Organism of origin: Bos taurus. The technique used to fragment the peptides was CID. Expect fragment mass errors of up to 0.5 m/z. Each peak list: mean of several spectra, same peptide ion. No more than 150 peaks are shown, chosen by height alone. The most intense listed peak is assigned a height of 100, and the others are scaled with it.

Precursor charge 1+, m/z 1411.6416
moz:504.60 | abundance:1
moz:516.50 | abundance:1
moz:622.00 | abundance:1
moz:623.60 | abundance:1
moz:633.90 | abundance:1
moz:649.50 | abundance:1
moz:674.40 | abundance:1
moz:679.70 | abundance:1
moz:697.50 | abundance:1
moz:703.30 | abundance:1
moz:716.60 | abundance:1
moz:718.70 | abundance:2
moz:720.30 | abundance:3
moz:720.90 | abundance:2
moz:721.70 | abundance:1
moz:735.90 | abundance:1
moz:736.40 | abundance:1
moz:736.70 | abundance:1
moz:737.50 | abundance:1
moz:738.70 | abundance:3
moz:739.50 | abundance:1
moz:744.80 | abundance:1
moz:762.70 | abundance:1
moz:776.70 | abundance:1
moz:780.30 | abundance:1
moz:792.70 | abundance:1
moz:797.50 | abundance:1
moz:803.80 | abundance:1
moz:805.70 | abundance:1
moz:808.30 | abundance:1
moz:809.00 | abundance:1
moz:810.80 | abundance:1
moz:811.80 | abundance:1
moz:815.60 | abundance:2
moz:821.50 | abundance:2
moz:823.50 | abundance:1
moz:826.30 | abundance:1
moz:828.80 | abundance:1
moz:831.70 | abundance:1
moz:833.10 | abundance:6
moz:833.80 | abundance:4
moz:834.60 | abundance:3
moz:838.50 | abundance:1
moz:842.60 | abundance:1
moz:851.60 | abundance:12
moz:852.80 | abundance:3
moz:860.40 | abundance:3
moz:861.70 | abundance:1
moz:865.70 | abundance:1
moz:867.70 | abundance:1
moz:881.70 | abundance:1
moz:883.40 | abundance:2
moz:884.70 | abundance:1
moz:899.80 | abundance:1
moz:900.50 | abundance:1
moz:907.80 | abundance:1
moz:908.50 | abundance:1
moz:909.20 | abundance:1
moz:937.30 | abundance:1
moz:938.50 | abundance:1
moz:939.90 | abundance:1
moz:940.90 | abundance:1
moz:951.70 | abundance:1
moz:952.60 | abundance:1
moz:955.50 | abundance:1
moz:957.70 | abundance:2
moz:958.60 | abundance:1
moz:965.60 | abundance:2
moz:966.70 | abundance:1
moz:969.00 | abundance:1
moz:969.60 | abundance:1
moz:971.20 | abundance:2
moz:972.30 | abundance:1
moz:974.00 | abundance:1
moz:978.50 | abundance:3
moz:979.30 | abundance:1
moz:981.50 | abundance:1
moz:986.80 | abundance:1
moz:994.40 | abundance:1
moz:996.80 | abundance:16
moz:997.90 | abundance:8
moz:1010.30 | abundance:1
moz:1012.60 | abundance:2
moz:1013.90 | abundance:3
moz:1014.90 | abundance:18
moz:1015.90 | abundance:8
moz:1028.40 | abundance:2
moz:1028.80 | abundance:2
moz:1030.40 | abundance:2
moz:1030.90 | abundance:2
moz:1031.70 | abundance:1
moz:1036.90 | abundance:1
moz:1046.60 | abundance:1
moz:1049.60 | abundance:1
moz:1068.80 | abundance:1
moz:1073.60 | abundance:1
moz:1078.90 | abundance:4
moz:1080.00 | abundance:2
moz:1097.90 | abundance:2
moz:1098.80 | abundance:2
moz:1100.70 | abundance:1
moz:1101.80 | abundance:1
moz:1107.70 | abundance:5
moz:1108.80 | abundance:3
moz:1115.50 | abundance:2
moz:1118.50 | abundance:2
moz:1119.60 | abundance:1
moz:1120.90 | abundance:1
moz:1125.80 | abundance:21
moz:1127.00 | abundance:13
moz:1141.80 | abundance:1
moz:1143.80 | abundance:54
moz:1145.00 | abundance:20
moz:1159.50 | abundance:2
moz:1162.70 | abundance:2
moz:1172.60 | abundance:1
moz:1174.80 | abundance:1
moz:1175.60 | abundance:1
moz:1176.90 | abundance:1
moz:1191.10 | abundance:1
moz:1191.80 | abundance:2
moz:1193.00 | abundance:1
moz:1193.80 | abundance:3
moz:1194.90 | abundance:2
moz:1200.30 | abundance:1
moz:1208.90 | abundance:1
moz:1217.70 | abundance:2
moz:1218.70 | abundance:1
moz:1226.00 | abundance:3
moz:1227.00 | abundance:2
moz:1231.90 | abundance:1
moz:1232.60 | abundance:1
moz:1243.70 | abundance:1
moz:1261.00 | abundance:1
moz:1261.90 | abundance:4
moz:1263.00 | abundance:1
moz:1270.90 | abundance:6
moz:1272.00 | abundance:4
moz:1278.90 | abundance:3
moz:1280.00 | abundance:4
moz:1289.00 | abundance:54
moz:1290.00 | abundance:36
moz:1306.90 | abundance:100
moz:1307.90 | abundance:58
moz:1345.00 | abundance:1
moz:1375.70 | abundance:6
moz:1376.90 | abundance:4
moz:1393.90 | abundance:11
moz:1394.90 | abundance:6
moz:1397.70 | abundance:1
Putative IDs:
* DAFLGSFLYEYS | 0.99
Formula: C68H90N12O21 | Monoisotopic mass: 1410.6343 Da | Matched intensity: 66% | Cleavages seen: 4 of 11
Fragment assignments: 851.60 -> b8, 996.80 -> b9-H2O, 997.90 -> b9-H2O 13C, 1014.90 -> b9, 1015.90 -> b9 13C, 1125.80 -> b10-H2O, 1127.00 -> b10-H2O 13C, 1143.80 -> b10, 1145.00 -> b10 13C, 1289.00 -> b11-H2O, 1290.00 -> b11-H2O 13C, 1306.90 -> b11, 1307.90 -> b11 13C, 1393.90 -> prec-H2O